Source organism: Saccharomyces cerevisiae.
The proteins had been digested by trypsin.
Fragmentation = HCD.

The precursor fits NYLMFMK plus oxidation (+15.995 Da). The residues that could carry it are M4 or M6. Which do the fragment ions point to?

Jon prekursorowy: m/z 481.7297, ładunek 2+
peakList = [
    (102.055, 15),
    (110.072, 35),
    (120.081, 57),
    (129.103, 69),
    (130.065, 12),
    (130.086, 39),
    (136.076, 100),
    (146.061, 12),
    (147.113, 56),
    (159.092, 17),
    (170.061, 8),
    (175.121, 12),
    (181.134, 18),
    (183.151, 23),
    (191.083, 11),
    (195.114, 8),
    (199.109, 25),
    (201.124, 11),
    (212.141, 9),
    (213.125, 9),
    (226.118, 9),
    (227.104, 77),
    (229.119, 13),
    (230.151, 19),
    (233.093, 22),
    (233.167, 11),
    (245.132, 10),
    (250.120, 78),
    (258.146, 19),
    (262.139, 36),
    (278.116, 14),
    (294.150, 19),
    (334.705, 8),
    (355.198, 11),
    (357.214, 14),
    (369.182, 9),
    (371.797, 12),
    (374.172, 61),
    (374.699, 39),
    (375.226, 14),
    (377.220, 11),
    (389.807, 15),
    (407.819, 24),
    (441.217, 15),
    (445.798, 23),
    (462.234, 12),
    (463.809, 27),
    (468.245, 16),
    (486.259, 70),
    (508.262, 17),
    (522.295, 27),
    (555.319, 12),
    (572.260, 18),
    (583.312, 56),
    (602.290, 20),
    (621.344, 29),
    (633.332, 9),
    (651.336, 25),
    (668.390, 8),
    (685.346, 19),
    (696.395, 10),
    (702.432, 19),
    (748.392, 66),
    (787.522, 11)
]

site: M6 | peptide: NYLMFM[Oxidation]K. The ions y2 at 294.150 and y3 at 441.217 fit M6 and not M4.

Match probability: 99%
Matched peaks:
mz,ion
120.081,Imm-F
129.103,y1-H2O
130.086,y1-NH3
136.076,Imm-Y
147.113,y1
230.151,y2-CH4SO
250.120,a2
278.116,b2
294.150,y2
374.172,b3-NH3
377.220,y3-CH4SO
441.217,y3
508.262,y4-CH4SO
572.260,y4
621.344,y5-CH4SO
685.346,y5
Likely interfering peptide: KEVEPIPEFIDK (3+, m/z 481.93): b2 258.146, y2 262.139, b3 357.214, y3 375.226, b4 486.259, y4 522.295, b5 583.312, y5 651.336, b6 696.395, y6 748.392